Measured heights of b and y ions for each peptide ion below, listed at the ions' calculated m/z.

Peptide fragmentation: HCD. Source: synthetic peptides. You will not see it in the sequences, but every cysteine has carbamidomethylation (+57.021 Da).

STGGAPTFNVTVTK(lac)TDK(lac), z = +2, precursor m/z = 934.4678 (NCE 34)
BEGIN PEAKS
189.087[205] [b2]
303.130[275] [b4]
334.161[277] [y2]
374.167[204] [b5]
435.209[367] [y3]
635.325[287] [y4]
736.372[766] [y5]
747.888[164] [y12++]
825.404[113] [b16++]
835.441[435] [y6]
936.488[999] [y7]
1035.557[448] [y8]
1149.600[501] [y9]
1296.668[398] [y10]
1397.716[232] [y11]
1494.769[912] [y12]
END PEAKS

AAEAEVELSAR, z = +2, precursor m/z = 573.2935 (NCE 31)
BEGIN PEAKS
143.081[999] [b2]
175.119[783] [y1]
246.156[487] [y2]
272.124[570] [b3]
333.188[237] [y3]
337.695[46] [y6++]
343.161[595] [b4]
437.735[28] [y8++]
446.272[524] [y4]
472.204[135] [b5]
575.315[838] [y5]
674.383[744] [y6]
700.315[88] [b7]
803.426[553] [y7]
874.463[947] [y8]
900.431[100] [b9]
971.468[6] [b10]
1003.505[301] [y9]
1074.543[27] [y10]
END PEAKS

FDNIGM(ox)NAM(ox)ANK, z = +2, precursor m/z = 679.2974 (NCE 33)
BEGIN PEAKS
147.113[216] [y1]
261.156[199] [y2]
263.103[830] [b2]
332.193[231] [y3]
377.146[998] [b3]
479.228[212] [y4]
490.230[73] [b4]
491.228[36] [y9++]
550.265[153] [y5]
664.308[204] [y6]
811.344[129] [y7]
868.365[999] [y8]
879.367[29] [b8]
981.449[85] [y9]
1095.492[79] [y10]
1210.519[39] [y11]
END PEAKS